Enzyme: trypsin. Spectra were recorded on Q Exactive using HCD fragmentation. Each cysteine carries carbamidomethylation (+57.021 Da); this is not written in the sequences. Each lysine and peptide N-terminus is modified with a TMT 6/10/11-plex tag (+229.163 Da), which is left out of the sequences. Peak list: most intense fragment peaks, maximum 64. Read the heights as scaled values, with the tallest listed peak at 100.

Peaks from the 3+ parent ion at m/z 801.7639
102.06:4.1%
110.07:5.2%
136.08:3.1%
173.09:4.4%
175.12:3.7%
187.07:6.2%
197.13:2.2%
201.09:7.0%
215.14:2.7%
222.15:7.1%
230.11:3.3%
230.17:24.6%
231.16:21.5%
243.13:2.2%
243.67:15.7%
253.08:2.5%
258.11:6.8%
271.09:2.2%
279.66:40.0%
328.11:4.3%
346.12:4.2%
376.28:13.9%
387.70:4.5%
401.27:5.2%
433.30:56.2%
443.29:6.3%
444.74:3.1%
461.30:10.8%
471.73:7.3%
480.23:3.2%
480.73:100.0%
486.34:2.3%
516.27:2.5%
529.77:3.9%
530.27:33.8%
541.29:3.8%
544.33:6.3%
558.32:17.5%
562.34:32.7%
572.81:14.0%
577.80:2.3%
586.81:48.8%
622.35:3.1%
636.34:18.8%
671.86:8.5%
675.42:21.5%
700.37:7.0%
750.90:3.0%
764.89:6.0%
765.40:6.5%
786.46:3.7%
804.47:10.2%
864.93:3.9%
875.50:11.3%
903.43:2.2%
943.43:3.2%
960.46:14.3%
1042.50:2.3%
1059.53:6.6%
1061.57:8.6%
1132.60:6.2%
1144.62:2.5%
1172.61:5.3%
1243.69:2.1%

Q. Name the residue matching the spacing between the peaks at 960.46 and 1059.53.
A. The peaks are 99.07 apart, matching valine (V) with residue mass 99.07.

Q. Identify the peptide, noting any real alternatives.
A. GRDSEADVLVAGEAELEGK - secure

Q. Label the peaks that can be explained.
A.
102.06 → imm E
173.09 → EA-CO internal
187.07 → AD internal
201.09 → EA internal
215.14 → EL-CO internal
222.15 → b2^2+
230.17 → tag ion
243.13 → EL internal
258.11 → AGE internal
279.66 → b3^2+
376.28 → y1
387.70 → b5^2+
433.30 → y2
443.29 → b2
471.73 → b7-H2O^2+
480.73 → b7^2+
530.27 → b8^2+
541.29 → b3-NH3
544.33 → y3-H2O
558.32 → b3
562.34 → y3
577.80 → b9-H2O^2+
586.81 → b9^2+
636.34 → b10^2+
671.86 → b11^2+
675.42 → y4
700.37 → b12^2+
764.89 → b13^2+
765.40 → b13^2+ isotope
786.46 → y5-H2O
804.47 → y5
864.93 → b15^2+
875.50 → y6
943.43 → b7-NH3
960.46 → b7
1042.50 → b8-NH3
1059.53 → b8
1061.57 → y8
1132.60 → y9
1144.62 → a9
1172.61 → b9

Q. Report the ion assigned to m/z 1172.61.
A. The peak at m/z 1172.61 is the ion b9, which here means the first 9 residues (GRDSEADVL), charge 1+.

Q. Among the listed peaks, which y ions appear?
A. y1, y2, y3, y4, y5, y6, y8 and y9.